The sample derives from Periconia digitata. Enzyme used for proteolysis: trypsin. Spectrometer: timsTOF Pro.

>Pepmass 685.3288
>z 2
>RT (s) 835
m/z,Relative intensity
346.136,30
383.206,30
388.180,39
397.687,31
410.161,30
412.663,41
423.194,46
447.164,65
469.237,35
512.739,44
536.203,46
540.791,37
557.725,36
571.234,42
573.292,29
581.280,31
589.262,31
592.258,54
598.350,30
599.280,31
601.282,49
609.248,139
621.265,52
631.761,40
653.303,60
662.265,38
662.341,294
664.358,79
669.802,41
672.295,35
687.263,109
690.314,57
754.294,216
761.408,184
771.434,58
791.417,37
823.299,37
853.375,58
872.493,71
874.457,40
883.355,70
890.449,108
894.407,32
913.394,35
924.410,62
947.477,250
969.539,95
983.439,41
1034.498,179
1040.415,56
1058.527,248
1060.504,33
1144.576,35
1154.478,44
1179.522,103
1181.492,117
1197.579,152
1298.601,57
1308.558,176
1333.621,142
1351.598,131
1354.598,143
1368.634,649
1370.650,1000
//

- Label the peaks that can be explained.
  662.34 y6, 761.41 y7 +V, 890.45 y8 +E, 947.48 y9 +G, 1034.50 y10 +S, 1197.58 y11 +Y, 599.28 y11²⁺, 1298.60 y12 +T, 423.19 b4, 609.25 b6 +GE, 573.29 y5-H2O, 690.31 b7-H2O

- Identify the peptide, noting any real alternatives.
  ATYSGEVAESTVR - 0.99

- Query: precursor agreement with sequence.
  Using the theoretical m/z of 685.3333, one obtains an error of -6.6 ppm.

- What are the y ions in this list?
  y6, y7, y8, y9, y10, y11 and y12.

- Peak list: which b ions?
  b4 and b6.